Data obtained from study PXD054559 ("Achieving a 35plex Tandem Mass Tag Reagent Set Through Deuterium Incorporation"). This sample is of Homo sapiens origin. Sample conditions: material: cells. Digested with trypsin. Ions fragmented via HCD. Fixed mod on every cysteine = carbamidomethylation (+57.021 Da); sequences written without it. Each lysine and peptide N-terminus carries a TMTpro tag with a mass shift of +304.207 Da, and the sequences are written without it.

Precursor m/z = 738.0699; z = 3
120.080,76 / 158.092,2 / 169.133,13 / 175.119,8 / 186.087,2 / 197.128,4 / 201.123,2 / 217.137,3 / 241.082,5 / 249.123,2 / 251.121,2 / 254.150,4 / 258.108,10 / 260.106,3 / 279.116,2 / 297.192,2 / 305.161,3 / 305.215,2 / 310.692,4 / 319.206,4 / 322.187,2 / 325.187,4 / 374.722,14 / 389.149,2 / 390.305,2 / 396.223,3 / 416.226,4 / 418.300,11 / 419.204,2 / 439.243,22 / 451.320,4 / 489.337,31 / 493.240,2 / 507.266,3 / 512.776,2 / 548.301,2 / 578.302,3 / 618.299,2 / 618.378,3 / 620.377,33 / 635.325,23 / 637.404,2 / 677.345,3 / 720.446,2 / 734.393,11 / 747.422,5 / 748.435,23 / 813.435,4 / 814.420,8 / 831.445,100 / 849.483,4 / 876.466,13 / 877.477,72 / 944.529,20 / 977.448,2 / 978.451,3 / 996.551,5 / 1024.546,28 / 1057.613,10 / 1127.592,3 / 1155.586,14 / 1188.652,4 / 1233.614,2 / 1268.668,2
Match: LAMQEFMILPVGAANFR (near certain, 99%)
Theoretical neutral mass: 2211.1869 Da; Explained intensity: 84%; Backbone bonds with an ion: 15 of 16; Protein: Alpha-enolase (ENO1, P06733); Residues: 163-179; Protein's organism: Homo sapiens; Neutral mass: 2211.188 Da; Residues whose order the peaks leave open: A14-N15
Peak labels:
120.080,76 [imm F] / 158.092,2 [y_1-17] / 169.133,13 [internal PV-28] / 175.119,8 [y_1] / 186.087,2 [internal AN] / 197.128,4 [internal PV] / 201.123,2 [n/a] / 217.137,3 [n/a] / 241.082,5 [n/a] / 249.123,2 [n/a] / 251.121,2 [internal FM-28] / 254.150,4 [internal PVG] / 258.108,10 [internal QE] / 260.106,3 [internal MQ] / 279.116,2 [internal FM] / 297.192,2 [n/a] / 305.161,3 [y_2-17] / 305.215,2 [intact tag] / 310.692,4 [n/a] / 319.206,4 [n/a] / 322.187,2 [y_2] / 325.187,4 [internal PVGA] / 374.722,14 [n/a] / 389.149,2 [internal MQE] / 390.305,2 [a_1] / 396.223,3 [internal PVGAA] / 416.226,4 [y_8^2+] / 418.300,11 [b_1] / 419.204,2 [y_3-17] / 439.243,22 [n/a] / 451.320,4 [n/a] / 489.337,31 [b_2] / 493.240,2 [n/a] / 507.266,3 [y_4] / 512.776,2 [n/a] / 548.301,2 [n/a] / 578.302,3 [y_5] / 618.299,2 [y_6-17] / 618.378,3 [n/a] / 620.377,33 [b_3] / 635.325,23 [y_6] / 637.404,2 [n/a] / 677.345,3 [n/a] / 720.446,2 [n/a] / 734.393,11 [y_7] / 747.422,5 [n/a] / 748.435,23 [b_4] / 813.435,4 [n/a] / 814.420,8 [y_8-17] / 831.445,100 [y_8] / 849.483,4 [a_5] / 876.466,13 [n/a] / 877.477,72 [b_5] / 944.529,20 [y_9] / 977.448,2 [n/a] / 978.451,3 [n/a] / 996.551,5 [a_6] / 1024.546,28 [b_6] / 1057.613,10 [y_10] / 1127.592,3 [a_7] / 1155.586,14 [b_7] / 1188.652,4 [y_11] / 1233.614,2 [n/a] / 1268.668,2 [b_8]